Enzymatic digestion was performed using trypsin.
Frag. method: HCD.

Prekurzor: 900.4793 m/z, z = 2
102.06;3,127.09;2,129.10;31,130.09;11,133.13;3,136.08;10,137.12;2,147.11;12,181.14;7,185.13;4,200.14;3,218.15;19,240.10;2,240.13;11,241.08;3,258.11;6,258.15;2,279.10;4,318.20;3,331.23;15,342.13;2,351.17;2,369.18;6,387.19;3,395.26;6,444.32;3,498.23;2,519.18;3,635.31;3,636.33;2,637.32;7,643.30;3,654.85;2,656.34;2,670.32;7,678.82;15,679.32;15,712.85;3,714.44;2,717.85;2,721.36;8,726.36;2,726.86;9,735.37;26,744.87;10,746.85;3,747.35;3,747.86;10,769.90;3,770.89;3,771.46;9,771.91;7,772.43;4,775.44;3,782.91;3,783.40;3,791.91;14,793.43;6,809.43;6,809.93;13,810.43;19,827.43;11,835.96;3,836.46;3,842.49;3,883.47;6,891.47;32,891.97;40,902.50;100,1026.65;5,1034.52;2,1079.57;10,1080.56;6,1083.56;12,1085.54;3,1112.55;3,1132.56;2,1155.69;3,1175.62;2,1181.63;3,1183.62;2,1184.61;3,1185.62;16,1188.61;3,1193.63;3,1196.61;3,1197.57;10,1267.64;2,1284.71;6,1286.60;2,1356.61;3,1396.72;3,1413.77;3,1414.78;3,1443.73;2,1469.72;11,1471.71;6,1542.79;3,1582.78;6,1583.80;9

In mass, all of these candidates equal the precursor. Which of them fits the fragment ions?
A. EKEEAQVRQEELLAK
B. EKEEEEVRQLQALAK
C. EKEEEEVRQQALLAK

C: EKEEEEVRQQALLAK.

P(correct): 99%
What each peak is: {"y1": 147.11, "y2": 218.15, "y3": 331.23, "y4": 444.32, "y7": 771.46, "y9": 1026.65, "y10": 1155.69, "y11": 1284.71, "y12": 1413.77, "y13": 1542.79, "y13^2": 771.91, "y14^2": 835.96, "b2": 258.15, "b3": 387.19, "b10^2": 643.30, "b11^2": 678.82, "b12": 1469.72, "b12^2": 735.37, "b13": 1582.78, "b13^2": 791.91, "b14^2": 827.43, "y1-18": 129.10, "y1-17": 130.09, "y2-18": 200.14, "y12-17": 1396.72, "b2-18": 240.13, "b3-18": 369.18, "b4-18": 498.23, "b12-18^2": 726.36, "b12-17^2": 726.86, "b13-18^2": 782.91, "b13-17^2": 783.40, "a1": 102.06, "parent-18^2": 891.47, "parent-17^2": 891.97, "internal AL": 185.13, "b11^2 isotope": 679.32, "y14^2 isotope": 836.46, "y12 isotope": 1414.78, "b13 isotope": 1583.80}